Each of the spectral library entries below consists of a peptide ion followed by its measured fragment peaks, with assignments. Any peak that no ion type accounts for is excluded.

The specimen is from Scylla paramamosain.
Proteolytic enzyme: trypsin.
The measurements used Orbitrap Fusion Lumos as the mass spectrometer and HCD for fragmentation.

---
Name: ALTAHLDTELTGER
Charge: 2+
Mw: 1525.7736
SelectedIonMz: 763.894
mz: [110.071, 157.133, 158.092, 175.119, 181.108, 185.128, 209.103, 223.155, 251.150, 268.166, 286.176, 310.151, 339.202, 344.155, 361.183, 366.176, 445.204, 462.230, 466.276, 494.271, 575.314, 585.791, 704.357, 805.404, 902.420, 920.429, 1015.506, 1033.515, 1170.574, 1241.611, 1342.659]
intensity: [68, 29, 8, 42, 8, 22, 22, 17, 18, 22, 13, 14, 8, 5, 7, 6, 10, 9, 13, 11, 23, 15, 11, 67, 5, 70, 7, 100, 33, 11, 11]
label: ["H immonium", "a(2)", "y(1)-NH3", "y(1)", "internal AH-CO", "b(2)", "internal AH", "internal HL-CO", "internal HL", "b(3)-H2O", "b(3)", "internal TAH", "b(4)-H2O", "y(3)-NH3", "y(3)", "internal HLD", "y(4)-NH3", "y(4)", "a(5)", "b(5)", "y(5)", "y(10)^2", "y(6)", "y(7)", "y(8)-H2O", "y(8)", "y(9)-H2O", "y(9)", "y(10)", "y(11)", "y(12)"]
ID confidence: 99%

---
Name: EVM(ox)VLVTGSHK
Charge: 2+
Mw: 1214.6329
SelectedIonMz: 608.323
mz: [102.055, 110.071, 129.102, 130.086, 147.113, 201.123, 284.172, 358.143, 529.272, 628.341, 741.425]
intensity: [7, 100, 21, 8, 13, 19, 11, 34, 13, 11, 10]
label: ["a(1)", "H immonium", "y(1)-H2O", "y(1)-NH3", "y(1)", "a(2)", "y(2)", "b(3)-H2O", "y(5)", "y(6)", "y(7)"]
ID confidence: 99%

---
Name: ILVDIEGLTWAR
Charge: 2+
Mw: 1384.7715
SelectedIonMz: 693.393
mz: [102.055, 159.092, 175.119, 199.180, 227.175, 703.389, 832.430, 945.516, 1060.541, 1159.609]
intensity: [19, 43, 55, 100, 64, 41, 31, 29, 25, 16]
label: ["E immonium", "W immonium", "y(1)", "a(2)", "b(2)", "y(6)", "y(7)", "y(8)", "y(9)", "y(10)"]
ID confidence: 99%

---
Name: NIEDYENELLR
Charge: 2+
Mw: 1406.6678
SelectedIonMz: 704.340
mz: [102.055, 136.076, 158.092, 175.119, 200.139, 211.108, 215.139, 228.134, 243.134, 244.093, 245.077, 271.176, 288.203, 293.113, 340.151, 355.125, 357.177, 373.136, 401.287, 530.329, 627.346, 644.372, 755.404, 773.415, 936.478, 1034.476, 1051.505, 1162.537, 1180.548]
intensity: [9, 40, 10, 61, 100, 6, 8, 14, 5, 9, 6, 5, 8, 8, 4, 4, 8, 4, 13, 6, 6, 24, 4, 20, 54, 4, 38, 17, 64]
label: ["E immonium", "Y immonium", "y(1)-NH3", "y(1)", "a(2)", "b(2)-NH3", "internal IE-CO", "b(2)", "internal IE", "internal EN", "internal ED", "y(2)-NH3", "y(2)", "internal YE", "b(3)-NH3", "internal ENE-H2O", "b(3)", "internal ENE", "y(3)", "y(4)", "y(5)-NH3", "y(5)", "y(6)-H2O", "y(6)", "y(7)", "y(8)-NH3", "y(8)", "y(9)-H2O", "y(9)"]
ID confidence: 99%

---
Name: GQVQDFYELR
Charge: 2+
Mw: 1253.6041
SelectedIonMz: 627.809
mz: [101.071, 102.055, 120.081, 136.076, 158.092, 169.061, 175.119, 186.087, 288.203, 727.376, 842.401, 970.461, 1069.531]
intensity: [11, 10, 44, 47, 18, 18, 100, 29, 14, 23, 16, 14, 14]
label: ["Q immonium", "E immonium", "F immonium", "Y immonium", "a(2)", "b(2)-NH3", "y(1)", "b(2)", "y(2)", "y(5)", "y(6)", "y(7)", "y(8)"]
ID confidence: 99%